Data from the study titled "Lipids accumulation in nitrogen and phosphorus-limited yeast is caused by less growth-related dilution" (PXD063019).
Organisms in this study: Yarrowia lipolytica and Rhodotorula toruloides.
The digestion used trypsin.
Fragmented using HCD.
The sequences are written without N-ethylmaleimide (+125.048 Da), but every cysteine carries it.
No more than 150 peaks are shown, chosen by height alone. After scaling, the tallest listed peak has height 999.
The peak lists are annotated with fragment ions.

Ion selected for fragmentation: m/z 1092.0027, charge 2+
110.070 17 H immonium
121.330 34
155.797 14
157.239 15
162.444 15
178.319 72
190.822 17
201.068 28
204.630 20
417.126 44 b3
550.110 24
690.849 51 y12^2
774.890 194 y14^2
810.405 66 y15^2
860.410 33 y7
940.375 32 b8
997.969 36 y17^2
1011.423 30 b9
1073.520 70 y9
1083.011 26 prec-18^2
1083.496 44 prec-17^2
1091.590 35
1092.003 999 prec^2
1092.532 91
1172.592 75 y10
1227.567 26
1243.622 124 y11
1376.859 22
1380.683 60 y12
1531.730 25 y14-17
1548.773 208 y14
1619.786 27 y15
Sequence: GMCFAPAHAVNVEENEIAR (confident)
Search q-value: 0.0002